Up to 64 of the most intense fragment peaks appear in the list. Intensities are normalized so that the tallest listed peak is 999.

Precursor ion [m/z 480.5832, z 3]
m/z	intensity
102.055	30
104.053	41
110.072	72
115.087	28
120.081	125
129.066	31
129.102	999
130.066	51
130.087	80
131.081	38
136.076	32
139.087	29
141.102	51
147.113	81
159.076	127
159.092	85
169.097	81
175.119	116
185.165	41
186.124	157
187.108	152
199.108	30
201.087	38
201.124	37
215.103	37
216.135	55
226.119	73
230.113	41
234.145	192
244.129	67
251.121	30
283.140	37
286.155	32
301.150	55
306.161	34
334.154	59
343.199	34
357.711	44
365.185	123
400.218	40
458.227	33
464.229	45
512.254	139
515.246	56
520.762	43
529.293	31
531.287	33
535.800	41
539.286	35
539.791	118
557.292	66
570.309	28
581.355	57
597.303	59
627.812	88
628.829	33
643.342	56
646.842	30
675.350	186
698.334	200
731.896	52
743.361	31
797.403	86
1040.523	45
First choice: GKDVDKVWFMSK, 99%
Modifications: none
Cleavages seen: 10 of 11
Protein match: Transport associated protein (FRAAL6074, Q0RCX6)
Organism: Frankia alni
Neutral mass: 1438.728 Da
Order taken from the database: G1-K2
Fragment matches: 104.053 [imm(M)] | 120.081 [imm(F)] | 129.102 [y1-H2O] | 130.087 [y1-NH3] | 147.113 [y1] | 159.092 [imm(W)] | 169.097 [b2-NH3] | 186.124 [b2] | 216.135 [y2-H2O] | 234.145 [y2] | 283.140 [b3-H2O] | 301.150 [b3] | 343.199 [int. KDV] | 365.185 [y3] | 400.218 [b4] | 458.227 [int. KDVD] | 512.254 [y4] | 515.246 [b5] | 520.762 [y8++] | 627.812 [y10++] | 643.342 [b6] | 698.334 [y5] | 797.403 [y6] | 1040.523 [y8]

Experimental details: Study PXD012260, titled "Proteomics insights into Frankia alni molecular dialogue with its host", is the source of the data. The sample was taken from Frankia alni ACN14a. Recorded for this sample: strain: ACN14a. Proteins were digested with trypsin. Tandem mass spectra were obtained on Q Exactive.